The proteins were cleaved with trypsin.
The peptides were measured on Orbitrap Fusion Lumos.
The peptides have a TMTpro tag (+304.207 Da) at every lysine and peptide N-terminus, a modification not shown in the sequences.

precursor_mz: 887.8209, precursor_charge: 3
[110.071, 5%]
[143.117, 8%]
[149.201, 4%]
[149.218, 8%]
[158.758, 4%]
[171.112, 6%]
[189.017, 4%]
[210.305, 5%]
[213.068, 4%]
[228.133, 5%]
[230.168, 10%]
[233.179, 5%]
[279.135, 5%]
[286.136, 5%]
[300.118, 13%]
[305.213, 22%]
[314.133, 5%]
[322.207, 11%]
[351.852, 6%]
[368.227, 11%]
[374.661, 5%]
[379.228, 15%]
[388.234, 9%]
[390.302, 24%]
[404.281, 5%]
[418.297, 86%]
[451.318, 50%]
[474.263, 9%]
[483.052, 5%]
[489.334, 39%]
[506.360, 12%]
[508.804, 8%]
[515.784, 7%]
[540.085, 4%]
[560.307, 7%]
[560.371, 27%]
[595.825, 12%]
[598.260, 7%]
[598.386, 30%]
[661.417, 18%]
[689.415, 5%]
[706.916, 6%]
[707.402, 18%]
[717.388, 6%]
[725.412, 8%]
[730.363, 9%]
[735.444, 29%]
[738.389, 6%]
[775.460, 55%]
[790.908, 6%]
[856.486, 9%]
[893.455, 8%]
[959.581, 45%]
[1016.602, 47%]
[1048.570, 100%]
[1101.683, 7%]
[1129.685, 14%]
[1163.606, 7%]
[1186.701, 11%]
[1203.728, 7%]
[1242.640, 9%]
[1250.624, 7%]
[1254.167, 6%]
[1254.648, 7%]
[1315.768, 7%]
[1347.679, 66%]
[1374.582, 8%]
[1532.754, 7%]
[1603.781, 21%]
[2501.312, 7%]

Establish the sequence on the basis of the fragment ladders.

Precursor m/z = 887.8209, charge = 3+, neutral mass = 2660.441 Da.

y ladder as read from the C-terminus, with water plus a proton (19.018) as the base:
y1 451.318: +432.300 = K(+304.21)
y2 598.386: +147.068 = F
y3 735.444: +137.058 = H
y(n) 1048.570: +313.126 = a gap, not read here
y(n) 1163.606: +115.036 = D
y(n) 1250.624: +87.018 = S
y(n) 1347.679: +97.055 = P
y(n) 1532.754: +185.075 = a gap consistent with A + N, or G + Q
From the final y ion to the whole peptide (MH+): 1128.69 = a gap, not read here

Reading from the N-terminal end, the b series starts at a proton (1.007):
b1 418.297: +417.290 = L/I with the terminal +304.21
b2 489.334: +71.037 = A
b3 560.371: +71.037 = A
b4 661.417: +101.046 = T
b5 775.460: +114.043 = N
b7 959.581: +184.121 = a gap consistent with A + L/I
b8 1016.602: +57.021 = G
b9 1129.685: +113.083 = L/I
b10 1186.701: +57.016 = G

Joining the ladders at b 1186.701 and y 1347.679: 128.08 = Q

Partial sequence: LAATN<gap 184.121>GLGQPSD<gap 313.126>HFK. I and L are not distinguished.

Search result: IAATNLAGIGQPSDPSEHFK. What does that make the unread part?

Gap 184.121 -> LA (184.121)
Gap 313.126 -> PSE (313.127)
Calculated mass 2660.442 Da; observed 2660.441 Da.

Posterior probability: 0.99
Assignments:
110.07,H immonium
143.12,internal GI-CO
171.11,internal GI
228.13,internal NL
300.12,internal PSD
305.21,intact tag
314.13,internal PSE
368.23,y(3)++
390.30,a(1)
418.30,b(1)
451.32,y(1)
489.33,b(2)
515.78,y(6)-H2O++
560.37,b(3)
598.26,internal PSEHF
598.39,y(2)
661.42,b(4)
735.44,y(3)
775.46,b(5)
959.58,b(7)
1016.60,b(8)
1048.57,y(6)
1101.68,a(9)
1129.69,b(9)
1163.61,y(7)
1186.70,b(10)
1250.62,y(8)
1347.68,y(9)
1532.75,y(11)